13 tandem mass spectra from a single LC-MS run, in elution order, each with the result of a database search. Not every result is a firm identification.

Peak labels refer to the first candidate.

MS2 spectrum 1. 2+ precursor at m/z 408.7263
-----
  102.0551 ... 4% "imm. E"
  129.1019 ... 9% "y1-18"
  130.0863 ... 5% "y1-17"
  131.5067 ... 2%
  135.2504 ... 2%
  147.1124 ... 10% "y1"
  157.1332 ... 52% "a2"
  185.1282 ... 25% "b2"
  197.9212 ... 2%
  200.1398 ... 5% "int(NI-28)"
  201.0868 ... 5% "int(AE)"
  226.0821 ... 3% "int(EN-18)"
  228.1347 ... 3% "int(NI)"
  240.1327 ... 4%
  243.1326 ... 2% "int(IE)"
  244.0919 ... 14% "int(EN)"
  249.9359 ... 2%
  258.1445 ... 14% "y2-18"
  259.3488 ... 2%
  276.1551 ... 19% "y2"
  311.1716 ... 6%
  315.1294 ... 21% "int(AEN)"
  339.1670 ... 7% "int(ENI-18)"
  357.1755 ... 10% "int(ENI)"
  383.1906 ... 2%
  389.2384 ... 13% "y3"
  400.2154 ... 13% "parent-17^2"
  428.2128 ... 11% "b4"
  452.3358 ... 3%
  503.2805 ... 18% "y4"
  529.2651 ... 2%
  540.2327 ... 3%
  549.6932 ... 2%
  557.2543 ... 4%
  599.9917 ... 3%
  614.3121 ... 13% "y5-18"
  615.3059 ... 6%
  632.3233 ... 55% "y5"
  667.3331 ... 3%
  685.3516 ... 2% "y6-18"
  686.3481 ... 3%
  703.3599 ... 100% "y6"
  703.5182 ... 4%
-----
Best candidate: LAENIEK, probable
PTMs: none | Calculated mass: 815.4389 Da | Bonds covered: 6 of 6 | Source protein: Rubrerythrin family protein (CPZ25_011190, A0A4P9C8N2) | Organism: Eubacterium maltosivorans | Measured neutral mass: 815.438 Da | Stretches of unproven order: none

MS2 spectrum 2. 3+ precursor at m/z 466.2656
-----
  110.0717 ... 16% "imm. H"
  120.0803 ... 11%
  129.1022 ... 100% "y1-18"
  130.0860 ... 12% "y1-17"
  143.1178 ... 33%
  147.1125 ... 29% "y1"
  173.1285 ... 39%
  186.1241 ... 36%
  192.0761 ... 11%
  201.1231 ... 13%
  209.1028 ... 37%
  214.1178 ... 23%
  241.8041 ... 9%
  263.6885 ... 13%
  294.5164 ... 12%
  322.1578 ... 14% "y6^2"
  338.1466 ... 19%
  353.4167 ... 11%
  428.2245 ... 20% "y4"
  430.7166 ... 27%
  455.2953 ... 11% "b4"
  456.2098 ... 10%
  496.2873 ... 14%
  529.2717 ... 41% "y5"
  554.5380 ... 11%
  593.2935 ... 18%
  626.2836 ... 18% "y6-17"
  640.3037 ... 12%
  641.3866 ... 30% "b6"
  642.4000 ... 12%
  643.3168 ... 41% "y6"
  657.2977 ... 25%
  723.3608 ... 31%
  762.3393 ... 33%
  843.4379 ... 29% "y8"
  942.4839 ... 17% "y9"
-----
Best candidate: LKNVVSINTSGHK, probable
PTMs: none | Calculated mass: 1395.7834 Da | Bonds covered: 7 of 12 | Source protein: Glutamate decarboxylase (CPZ25_017700, A0A4P9CDW7) | Organism: Eubacterium maltosivorans | Measured neutral mass: 1395.775 Da | Stretches of unproven order: L1-V4, S10-H12

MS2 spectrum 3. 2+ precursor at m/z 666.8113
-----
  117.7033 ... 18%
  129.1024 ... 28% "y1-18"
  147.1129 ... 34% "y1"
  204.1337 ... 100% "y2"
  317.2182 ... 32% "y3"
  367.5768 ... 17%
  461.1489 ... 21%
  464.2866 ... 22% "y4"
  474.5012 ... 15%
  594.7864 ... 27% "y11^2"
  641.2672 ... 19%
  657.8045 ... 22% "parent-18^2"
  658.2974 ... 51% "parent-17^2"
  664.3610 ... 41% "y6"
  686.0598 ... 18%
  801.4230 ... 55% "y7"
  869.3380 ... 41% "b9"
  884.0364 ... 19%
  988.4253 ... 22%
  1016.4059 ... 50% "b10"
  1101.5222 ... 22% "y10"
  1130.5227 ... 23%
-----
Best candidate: SGSNDAHAEFLGK, confident
PTMs: none | Calculated mass: 1331.6106 Da | Bonds covered: 8 of 12 | Source protein: M18 family aminopeptidase (CPZ25_005430, A0A4P9C837) | Organism: Eubacterium maltosivorans | Measured neutral mass: 1331.608 Da | Stretches of unproven order: S1-G2, N4-A6, A8-E9

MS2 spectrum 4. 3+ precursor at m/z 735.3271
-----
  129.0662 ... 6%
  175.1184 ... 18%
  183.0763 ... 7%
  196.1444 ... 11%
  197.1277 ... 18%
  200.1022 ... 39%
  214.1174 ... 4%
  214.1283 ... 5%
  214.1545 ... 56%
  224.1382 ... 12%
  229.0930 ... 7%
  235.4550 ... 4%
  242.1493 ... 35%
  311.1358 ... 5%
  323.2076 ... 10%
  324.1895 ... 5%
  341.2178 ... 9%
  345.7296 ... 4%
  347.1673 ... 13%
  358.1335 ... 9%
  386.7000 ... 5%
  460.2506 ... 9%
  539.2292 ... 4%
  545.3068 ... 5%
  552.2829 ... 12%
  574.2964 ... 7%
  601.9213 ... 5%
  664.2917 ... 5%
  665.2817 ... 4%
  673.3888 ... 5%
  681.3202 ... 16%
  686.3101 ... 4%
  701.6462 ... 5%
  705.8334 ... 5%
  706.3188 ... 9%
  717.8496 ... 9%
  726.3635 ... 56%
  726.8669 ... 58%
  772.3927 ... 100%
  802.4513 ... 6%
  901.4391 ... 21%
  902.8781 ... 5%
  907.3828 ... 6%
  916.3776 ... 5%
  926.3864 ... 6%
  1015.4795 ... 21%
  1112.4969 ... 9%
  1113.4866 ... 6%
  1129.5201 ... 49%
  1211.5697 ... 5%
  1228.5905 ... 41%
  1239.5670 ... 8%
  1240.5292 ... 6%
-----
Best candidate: no confident match
Measured neutral mass: 2202.959 Da
A peptide near this m/z would explain some peaks: QIVNNEPTNLGDR (2+), giving 175.12 [y1] | 242.15 [b2] | 341.22 [b3] | 347.17 [y3] | 460.25 [y4] | 574.30 [y5] | 772.39 [y7] | 901.44 [y8] | 1015.48 [y9] | 1129.52 [y10] | 1228.59 [y11]

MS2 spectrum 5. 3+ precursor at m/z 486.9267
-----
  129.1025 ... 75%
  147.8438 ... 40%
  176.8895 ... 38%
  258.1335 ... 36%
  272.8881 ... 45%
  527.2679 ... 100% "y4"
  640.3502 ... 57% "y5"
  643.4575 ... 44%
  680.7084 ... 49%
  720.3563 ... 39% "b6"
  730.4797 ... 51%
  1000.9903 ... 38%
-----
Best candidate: AKLDEYVISQHR, probable
PTMs: none | Calculated mass: 1457.7627 Da | Bonds covered: 3 of 11 | Source protein: ATP-dependent Clp protease ATP-binding subunit ClpX (clpX, A0A4P9CCG0) | Organism: Eubacterium maltosivorans | Measured neutral mass: 1457.758 Da | Stretches of unproven order: A1-Y6, S9-R12

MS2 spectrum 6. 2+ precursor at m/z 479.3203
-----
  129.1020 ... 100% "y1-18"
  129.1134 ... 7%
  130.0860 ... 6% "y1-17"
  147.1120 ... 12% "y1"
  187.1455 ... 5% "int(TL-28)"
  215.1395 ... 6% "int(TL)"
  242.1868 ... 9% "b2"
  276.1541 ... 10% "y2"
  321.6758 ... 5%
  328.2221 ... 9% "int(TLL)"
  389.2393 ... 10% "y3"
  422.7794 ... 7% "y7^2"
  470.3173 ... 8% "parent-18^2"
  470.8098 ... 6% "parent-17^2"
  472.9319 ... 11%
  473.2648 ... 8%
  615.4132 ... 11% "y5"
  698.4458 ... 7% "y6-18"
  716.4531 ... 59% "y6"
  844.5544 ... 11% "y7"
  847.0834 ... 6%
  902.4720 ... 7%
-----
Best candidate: LKTLLIEK, probable
PTMs: none | Calculated mass: 956.6270 Da | Bonds covered: 6 of 7 | Source protein: FAD-binding protein (CPZ25_013410, A0A4P9CC13) | Organism: Eubacterium maltosivorans | Measured neutral mass: 956.626 Da | Stretches of unproven order: none

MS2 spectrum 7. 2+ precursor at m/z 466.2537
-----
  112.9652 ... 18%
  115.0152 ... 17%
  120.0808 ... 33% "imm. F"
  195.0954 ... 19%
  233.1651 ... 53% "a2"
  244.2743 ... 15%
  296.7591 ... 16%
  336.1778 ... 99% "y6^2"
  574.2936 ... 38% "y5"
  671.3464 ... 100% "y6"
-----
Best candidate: LFPGNEVR, likely
Measured neutral mass: 930.493 Da

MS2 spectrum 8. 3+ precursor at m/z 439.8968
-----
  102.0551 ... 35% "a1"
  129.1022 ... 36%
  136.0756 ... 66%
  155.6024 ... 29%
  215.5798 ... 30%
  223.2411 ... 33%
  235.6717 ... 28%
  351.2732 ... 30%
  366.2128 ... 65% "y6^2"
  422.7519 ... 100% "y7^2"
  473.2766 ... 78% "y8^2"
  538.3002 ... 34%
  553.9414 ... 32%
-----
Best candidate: ENETLESALRR, probable
PTMs: none | Calculated mass: 1316.6684 Da | Bonds covered: 3 of 10 | Source protein: Small ribosomal subunit protein bS21 (rpsU, A0A4P9CBJ1) | Organism: Eubacterium maltosivorans | Measured neutral mass: 1316.669 Da | Stretches of unproven order: E1-E3, E6-R11

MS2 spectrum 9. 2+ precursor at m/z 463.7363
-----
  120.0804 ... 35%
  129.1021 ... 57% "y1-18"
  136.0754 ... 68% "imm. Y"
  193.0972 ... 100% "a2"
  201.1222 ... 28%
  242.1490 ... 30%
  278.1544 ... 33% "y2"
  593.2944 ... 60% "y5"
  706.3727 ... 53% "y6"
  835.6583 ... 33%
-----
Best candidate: GYLESVMK, probable
PTMs: none | Calculated mass: 925.4579 Da | Bonds covered: 3 of 7 | Source protein: Tryptophan--tRNA ligase (trpS, A0A4V1GMD9) | Organism: Eubacterium maltosivorans | Measured neutral mass: 925.458 Da | Stretches of unproven order: G1-Y2, E4-V6, M7-K8

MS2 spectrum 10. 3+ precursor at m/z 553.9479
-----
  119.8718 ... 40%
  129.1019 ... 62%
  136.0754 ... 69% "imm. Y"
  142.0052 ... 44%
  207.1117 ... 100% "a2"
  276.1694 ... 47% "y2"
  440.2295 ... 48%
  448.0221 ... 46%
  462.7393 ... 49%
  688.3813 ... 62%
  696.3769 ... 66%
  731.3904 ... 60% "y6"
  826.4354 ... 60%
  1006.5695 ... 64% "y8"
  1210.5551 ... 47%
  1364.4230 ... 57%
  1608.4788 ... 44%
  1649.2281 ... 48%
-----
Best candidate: AYGNTFKFPMNITR, possible
Measured neutral mass: 1658.822 Da

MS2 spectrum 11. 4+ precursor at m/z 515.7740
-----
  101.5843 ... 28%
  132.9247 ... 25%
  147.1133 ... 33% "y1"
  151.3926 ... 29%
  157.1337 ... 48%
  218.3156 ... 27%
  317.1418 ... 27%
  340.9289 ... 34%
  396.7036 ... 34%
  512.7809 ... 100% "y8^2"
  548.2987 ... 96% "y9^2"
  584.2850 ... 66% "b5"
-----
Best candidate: IHFGEPGNIAYLRPNFSK, possible
Measured neutral mass: 2059.067 Da

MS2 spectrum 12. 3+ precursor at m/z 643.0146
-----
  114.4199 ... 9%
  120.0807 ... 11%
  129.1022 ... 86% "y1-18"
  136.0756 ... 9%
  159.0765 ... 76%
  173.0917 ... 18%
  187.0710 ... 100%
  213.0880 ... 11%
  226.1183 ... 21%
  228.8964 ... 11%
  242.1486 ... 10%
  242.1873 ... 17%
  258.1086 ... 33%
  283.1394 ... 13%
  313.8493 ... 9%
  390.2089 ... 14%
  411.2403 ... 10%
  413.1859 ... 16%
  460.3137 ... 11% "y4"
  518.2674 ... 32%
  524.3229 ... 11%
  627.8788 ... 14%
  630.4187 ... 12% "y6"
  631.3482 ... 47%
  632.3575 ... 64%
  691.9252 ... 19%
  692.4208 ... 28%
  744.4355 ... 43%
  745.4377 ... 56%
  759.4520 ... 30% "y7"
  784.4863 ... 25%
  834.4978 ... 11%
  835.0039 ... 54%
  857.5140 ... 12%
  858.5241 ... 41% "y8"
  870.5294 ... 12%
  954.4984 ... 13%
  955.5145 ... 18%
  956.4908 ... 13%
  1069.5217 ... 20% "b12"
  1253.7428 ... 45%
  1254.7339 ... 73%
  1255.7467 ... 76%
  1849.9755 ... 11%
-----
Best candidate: SMTGHLLGGSGAVEAVITVK, possible
Measured neutral mass: 1926.022 Da
Probably co-isolated: DAATALKPGQILLLQNTR (3+), giving 187.07 [b2] | 258.11 [b3] | 390.21 [y3] | 518.27 [y4] | 631.35 [y5] | 744.44 [y6]

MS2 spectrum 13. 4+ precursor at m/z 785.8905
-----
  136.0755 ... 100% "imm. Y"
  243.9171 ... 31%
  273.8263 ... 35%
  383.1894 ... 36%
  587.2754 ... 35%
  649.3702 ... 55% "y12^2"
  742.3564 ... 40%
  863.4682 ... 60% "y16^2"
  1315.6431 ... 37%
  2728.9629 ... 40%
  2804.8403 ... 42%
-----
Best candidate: DGKFIEEVGYYNPCVEPAELKLDAEAIK, possible
Measured neutral mass: 3139.533 Da

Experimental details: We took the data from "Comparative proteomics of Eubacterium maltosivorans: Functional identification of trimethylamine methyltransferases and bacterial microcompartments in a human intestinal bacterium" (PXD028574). Derived from Eubacterium maltosivorans. Conditions of this sample: material: cells; medium: basal medium with 2.5 g/L peptone and 2.5 g/L yeast extract; time: late exponential phase. Digestion protease: trypsin. Fragment spectra were generated by HCD and measured on Orbitrap Exploris 480.